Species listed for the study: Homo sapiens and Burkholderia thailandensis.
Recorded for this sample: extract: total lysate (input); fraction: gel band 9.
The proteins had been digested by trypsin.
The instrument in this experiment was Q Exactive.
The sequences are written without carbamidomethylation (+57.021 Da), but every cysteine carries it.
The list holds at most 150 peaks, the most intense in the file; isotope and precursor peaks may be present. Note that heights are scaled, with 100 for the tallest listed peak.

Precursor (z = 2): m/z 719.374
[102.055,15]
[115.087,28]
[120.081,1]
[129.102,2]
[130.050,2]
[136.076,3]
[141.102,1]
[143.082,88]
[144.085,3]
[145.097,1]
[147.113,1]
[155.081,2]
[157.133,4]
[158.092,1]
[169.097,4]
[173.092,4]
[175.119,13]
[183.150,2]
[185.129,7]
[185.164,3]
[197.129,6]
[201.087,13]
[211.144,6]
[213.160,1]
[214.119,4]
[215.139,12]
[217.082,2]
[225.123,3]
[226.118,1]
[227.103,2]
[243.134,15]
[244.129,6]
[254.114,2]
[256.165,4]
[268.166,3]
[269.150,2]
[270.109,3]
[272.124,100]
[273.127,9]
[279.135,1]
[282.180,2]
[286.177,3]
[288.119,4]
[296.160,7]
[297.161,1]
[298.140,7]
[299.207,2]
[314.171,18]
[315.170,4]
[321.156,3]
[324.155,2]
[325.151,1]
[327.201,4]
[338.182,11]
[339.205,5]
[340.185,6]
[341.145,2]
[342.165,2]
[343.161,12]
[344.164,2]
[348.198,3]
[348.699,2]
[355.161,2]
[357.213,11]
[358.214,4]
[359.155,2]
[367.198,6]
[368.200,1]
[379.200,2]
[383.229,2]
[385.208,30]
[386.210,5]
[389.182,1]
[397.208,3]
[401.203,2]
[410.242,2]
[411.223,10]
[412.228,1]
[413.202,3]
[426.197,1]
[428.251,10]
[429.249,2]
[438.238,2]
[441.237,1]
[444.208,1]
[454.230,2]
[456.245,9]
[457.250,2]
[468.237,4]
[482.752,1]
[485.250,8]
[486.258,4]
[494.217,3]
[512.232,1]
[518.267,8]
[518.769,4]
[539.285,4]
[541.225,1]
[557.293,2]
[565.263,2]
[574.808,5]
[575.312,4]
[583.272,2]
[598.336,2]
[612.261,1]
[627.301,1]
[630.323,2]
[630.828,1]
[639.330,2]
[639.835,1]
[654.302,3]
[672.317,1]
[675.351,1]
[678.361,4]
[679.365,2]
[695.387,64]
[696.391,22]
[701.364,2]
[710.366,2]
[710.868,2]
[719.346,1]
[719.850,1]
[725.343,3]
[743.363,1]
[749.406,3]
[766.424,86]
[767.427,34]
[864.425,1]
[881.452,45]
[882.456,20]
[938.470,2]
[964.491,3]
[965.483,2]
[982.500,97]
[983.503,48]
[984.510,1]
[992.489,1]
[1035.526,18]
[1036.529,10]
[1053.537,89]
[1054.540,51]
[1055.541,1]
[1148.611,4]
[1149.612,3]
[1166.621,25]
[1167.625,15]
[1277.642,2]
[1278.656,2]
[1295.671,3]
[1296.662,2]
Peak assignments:
mz,ion
102.055,imm(E)
115.087,a2
120.081,imm(F)
136.076,imm(Y)
141.102,int AP-CO
143.082,b2
144.085,b2 iso1
145.097,int AT-CO
155.081,int AT-H2O
157.133,int LA-CO
158.092,y1-NH3
169.097,int AP
173.092,int AT
175.119,y1
183.150,int PL-CO
185.129,int LA
201.087,int AE
211.144,int PL
215.139,int EL-CO
217.082,int TD
225.123,int EL-H2O
243.134,int EL
244.129,a3
254.114,b3-H2O
268.166,int LAT-H2O
270.109,int ATD-H2O
272.124,b3
273.127,b3 iso1
282.180,int APL
286.177,int LAT
288.119,int ATD
296.160,int AEL-H2O
297.161,int AEL-H2O iso1
314.171,int AEL
321.156,y2-NH3
338.182,y2
357.213,a4
358.214,int PLF
359.155,int ATDA
367.198,b4-H2O
368.200,b4-H2O iso1
385.208,b4
386.210,b4 iso1
397.208,int DAPL
401.203,int LATD
428.251,a5
429.249,int APLF
438.238,b5-H2O
456.245,b5
457.250,b5 iso1
482.752,y8-H2O²⁺
485.250,y3
486.258,y3 iso1
518.267,y9-H2O²⁺
518.769,y9-H2O²⁺ iso1
539.285,b6-H2O
557.293,b6
574.808,y10-H2O²⁺
575.312,y10-H2O²⁺ iso1
598.336,y4
639.330,y11-H2O²⁺
639.835,y11-H2O²⁺ iso1
672.317,b7
678.361,y5-NH3
679.365,y5-NH3 iso1
695.387,y5
696.391,y5 iso1
710.366,precursor-H2O²⁺
710.868,precursor-H2O²⁺ iso1
725.343,b8-H2O
743.363,b8
766.424,y6
767.427,y6 iso1
864.425,y7-NH3
881.452,y7
882.456,y7 iso1
964.491,y8-H2O
982.500,y8
983.503,y8 iso1
984.510,y8 iso2
1035.526,y9-H2O
1036.529,y9-H2O iso1
1053.537,y9
1054.540,y9 iso1
1055.541,y9 iso2
1148.611,y10-H2O
1149.612,y10-H2O iso1
1166.621,y10
1167.625,y10 iso1
1277.642,y11-H2O
1278.656,y11-H2O iso1
1295.671,y11
Ranking: {"AAELATDAPLFYR": "secure"}
Modifications: none; Molecular formula: C66H100N16O20; Calculated monoisotopic mass: 1436.7300 Da; Explained intensity: 89%; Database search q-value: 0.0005; Organism: Burkholderia thailandensis; Residues the ladder does not order: none